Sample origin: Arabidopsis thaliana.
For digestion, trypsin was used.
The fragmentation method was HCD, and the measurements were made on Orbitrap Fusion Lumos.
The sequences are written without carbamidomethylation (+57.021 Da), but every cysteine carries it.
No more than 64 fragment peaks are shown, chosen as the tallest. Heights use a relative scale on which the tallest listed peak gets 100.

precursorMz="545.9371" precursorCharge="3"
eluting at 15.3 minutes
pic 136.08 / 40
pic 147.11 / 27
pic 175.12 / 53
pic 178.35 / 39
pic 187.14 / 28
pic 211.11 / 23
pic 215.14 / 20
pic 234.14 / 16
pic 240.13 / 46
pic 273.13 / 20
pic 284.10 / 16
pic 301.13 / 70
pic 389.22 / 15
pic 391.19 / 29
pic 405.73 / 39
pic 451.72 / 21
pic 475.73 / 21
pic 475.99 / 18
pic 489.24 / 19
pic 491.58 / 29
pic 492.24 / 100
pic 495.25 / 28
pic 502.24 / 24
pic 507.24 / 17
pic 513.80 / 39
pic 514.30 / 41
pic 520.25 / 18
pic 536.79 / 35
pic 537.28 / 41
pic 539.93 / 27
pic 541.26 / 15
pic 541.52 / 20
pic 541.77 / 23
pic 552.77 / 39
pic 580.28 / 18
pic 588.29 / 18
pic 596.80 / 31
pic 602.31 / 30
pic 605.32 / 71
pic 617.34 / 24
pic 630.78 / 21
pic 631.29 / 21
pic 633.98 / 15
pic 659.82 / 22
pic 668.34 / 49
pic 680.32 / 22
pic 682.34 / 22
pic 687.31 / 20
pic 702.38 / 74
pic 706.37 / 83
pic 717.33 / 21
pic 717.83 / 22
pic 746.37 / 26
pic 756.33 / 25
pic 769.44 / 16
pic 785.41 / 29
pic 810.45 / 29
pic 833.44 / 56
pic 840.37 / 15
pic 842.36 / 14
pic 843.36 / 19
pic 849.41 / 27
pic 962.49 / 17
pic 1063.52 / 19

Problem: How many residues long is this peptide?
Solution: 14 amino acid residues.

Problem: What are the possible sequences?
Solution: YHSGKDELTITSER
Confidence: 99%

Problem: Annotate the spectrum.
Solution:
136.08 → imm Y
175.12 → y_1
273.13 → a_2
301.13 → b_2
391.19 → y_3
491.58 → y_13^3+
492.24 → y_4
507.24 → b_9-H2O^2+
539.93 → precursor-H2O^3+
605.32 → y_5
659.82 → y_12-NH3^2+
668.34 → y_12^2+
706.37 → y_6
1063.52 → y_9